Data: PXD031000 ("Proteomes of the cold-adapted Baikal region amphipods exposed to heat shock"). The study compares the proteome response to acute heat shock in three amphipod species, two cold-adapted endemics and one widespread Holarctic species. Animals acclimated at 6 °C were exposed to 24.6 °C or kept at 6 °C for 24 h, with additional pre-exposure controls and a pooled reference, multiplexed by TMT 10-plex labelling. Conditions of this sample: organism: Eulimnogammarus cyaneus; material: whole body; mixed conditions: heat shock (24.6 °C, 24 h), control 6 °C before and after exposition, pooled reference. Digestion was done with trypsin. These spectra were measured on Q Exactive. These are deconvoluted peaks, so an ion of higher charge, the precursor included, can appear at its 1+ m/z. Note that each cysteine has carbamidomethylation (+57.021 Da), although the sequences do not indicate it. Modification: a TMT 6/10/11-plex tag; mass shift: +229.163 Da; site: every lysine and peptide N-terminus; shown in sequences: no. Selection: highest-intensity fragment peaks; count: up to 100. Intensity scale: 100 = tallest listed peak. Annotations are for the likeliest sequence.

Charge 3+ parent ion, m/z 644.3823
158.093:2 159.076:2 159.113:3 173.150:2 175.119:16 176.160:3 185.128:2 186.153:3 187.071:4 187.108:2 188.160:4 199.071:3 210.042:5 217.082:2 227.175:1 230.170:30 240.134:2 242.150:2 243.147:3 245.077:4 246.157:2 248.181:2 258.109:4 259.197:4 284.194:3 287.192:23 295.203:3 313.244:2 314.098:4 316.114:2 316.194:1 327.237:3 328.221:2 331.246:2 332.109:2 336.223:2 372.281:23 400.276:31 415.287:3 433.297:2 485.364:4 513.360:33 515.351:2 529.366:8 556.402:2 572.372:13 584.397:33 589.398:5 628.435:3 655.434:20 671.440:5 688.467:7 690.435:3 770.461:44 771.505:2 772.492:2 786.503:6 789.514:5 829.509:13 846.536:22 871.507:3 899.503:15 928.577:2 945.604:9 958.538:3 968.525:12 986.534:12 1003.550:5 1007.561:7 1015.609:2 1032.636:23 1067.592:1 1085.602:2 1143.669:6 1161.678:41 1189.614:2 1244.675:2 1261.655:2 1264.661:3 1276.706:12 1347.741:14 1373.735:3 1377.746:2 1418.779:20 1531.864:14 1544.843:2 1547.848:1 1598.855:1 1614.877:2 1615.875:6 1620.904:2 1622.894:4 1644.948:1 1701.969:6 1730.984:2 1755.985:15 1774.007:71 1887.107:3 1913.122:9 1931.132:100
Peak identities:
ion	m/z
y1	175.119
y3	589.398
y3^2	295.203
y4	688.467
y5	789.514
y6	846.536
y7	945.604
y8	1032.636
y9	1161.678
y10	1276.706
y11	1347.741
y12	1418.779
y13	1531.864
y14	1644.948
b1	287.192
b2	400.276
b3	513.360
b4	584.397
b5	655.434
b6	770.461
b7	899.503
b8	986.534
b9	1085.602
y1-NH3	158.093
y2-NH3	515.351
y3-NH3	572.372
y4-NH3	671.440
y4-NH3^2	336.223
y5-H2O	771.505
y5-NH3	772.492
y6-NH3	829.509
y7-NH3	928.577
y8-NH3	1015.609
y9-H2O	1143.669
b8-H2O	968.525
b9-H2O	1067.592
a1	259.197
a2	372.281
a3	485.364
a4	556.402
a7	871.507
a8	958.538
precursor	1931.132
int GT	159.076
int SV-CO	159.113
int LA	185.128
int AD	187.071
int SV	187.108
int ES-H2O	199.071
int ES	217.082
int IL	227.175
int DE	245.077
int AAD	258.109
int DES-H2O	314.098
int ADE	316.114
int DES	332.109
int GK	415.287
tag ion	230.170
Match: GILAADESVGTVGKR
Assignment confidence: very strong
Mods: only the fixed ones
Elemental formula: C78[13C]8H149N21[15N]2O26
Monoisotopic mass: 1930.1253 Da
Mass error: -0.1 ppm
Intensity explained: 76%
Backbone bonds with an ion: 13 of 14
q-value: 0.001